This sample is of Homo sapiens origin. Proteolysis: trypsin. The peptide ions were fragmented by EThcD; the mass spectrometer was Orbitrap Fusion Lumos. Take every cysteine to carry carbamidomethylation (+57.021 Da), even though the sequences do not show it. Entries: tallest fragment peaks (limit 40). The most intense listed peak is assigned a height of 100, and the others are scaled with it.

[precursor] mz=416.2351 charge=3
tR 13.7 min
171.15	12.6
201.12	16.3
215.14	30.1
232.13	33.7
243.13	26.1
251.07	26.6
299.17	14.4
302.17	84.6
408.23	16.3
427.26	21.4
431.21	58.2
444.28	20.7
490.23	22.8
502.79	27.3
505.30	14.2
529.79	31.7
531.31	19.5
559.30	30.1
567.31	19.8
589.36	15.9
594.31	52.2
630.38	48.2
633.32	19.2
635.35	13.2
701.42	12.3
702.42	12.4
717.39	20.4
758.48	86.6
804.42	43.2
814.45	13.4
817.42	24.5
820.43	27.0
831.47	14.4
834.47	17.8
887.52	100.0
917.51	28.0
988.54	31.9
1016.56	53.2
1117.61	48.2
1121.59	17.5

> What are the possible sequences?
LEALSVKEETK 99%

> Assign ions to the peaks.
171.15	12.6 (none)
201.12	16.3 (internal LS)
215.14	30.1 (a2)
232.13	33.7 (none)
243.13	26.1 (b2)
251.07	26.6 (none)
299.17	14.4 (none)
302.17	84.6 (none)
408.23	16.3 (none)
427.26	21.4 (b4)
431.21	58.2 (none)
444.28	20.7 (c4)
490.23	22.8 (z4)
502.79	27.3 (y9²⁺)
505.30	14.2 (none)
529.79	31.7 (none)
531.31	19.5 (c5)
559.30	30.1 (none)
567.31	19.8 (y10²⁺)
589.36	15.9 (none)
594.31	52.2 (none)
630.38	48.2 (c6)
633.32	19.2 (none)
635.35	13.2 (none)
701.42	12.3 (none)
702.42	12.4 (none)
717.39	20.4 (z6)
758.48	86.6 (c7)
804.42	43.2 (z7)
814.45	13.4 (none)
817.42	24.5 (none)
820.43	27.0 (y7)
831.47	14.4 (none)
834.47	17.8 (none)
887.52	100.0 (c8)
917.51	28.0 (z8)
988.54	31.9 (z9)
1016.56	53.2 (c9)
1117.61	48.2 (c10)
1121.59	17.5 (none)